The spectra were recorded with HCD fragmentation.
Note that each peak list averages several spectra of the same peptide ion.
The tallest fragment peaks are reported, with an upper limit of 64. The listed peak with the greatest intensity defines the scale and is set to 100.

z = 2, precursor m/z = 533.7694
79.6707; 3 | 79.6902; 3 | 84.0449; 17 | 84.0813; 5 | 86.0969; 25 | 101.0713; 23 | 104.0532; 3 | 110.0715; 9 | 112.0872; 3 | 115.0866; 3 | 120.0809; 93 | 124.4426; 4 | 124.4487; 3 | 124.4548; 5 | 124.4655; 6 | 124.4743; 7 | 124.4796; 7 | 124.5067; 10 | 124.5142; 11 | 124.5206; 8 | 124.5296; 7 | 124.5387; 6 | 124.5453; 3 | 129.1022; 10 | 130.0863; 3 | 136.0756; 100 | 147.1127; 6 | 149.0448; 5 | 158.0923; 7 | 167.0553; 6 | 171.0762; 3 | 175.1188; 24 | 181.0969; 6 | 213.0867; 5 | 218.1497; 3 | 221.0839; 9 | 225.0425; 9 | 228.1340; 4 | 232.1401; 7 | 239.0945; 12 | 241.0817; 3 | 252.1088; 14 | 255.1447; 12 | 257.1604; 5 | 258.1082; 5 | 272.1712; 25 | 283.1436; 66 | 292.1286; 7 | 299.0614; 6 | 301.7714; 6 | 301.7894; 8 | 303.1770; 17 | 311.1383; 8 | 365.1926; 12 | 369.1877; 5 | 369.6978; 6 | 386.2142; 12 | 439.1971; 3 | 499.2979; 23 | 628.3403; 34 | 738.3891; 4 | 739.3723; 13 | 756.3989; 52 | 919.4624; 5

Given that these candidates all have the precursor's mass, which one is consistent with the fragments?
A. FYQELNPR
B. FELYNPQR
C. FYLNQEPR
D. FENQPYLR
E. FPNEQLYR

A

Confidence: 99%
Fragment ions:
- imm(E-H2O), 84.0449
- imm(L/I), 86.0969
- imm(Q), 101.0713
- imm(R-NH3), 112.0872
- imm(F), 120.0809
- imm(Y), 136.0756
- y1-NH3, 158.0923
- y1, 175.1188
- int. LN, 228.1340
- y2-NH3, 255.1447
- int. QE, 258.1082
- y2, 272.1712
- a2, 283.1436
- int. YQ, 292.1286
- b2, 311.1383
- y3-NH3, 369.1877
- y6-H2O^2, 369.6978
- y3, 386.2142
- b3, 439.1971
- y4, 499.2979
- y5, 628.3403
- y6-H2O, 738.3891
- y6-NH3, 739.3723
- y6, 756.3989
- y7, 919.4624